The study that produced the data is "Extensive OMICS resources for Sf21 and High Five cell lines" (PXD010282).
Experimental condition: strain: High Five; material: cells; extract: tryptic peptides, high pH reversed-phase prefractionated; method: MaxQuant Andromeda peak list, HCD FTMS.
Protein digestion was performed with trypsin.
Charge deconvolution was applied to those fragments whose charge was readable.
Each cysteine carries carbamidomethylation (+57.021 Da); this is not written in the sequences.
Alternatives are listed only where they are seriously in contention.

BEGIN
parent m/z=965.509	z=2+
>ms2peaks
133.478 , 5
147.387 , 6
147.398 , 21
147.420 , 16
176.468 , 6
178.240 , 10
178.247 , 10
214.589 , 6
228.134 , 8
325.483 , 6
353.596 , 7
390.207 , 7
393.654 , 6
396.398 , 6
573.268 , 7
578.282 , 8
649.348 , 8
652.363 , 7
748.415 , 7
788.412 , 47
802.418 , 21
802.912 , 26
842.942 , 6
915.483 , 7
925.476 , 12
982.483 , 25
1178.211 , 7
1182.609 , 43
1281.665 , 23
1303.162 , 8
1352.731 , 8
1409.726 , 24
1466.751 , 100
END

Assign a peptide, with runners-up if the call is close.
1. INVHGGAVSLGHPIGMSGAR	firm

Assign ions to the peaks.
1466.75 y16, 788.41 y8, 1182.61 y12, 802.91 y17 2+ iso1, 982.48 y10, 1409.73 y15, 1281.67 y13, 802.42 y17 2+, 925.48 y9, 649.35 b7, 1352.73 b14, 578.28 y6, 228.13 b2, 748.42 b8, 390.21 y4, 842.94 b18 2+

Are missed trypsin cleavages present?
None.

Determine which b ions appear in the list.
b2, b7, b8, b14 and b18.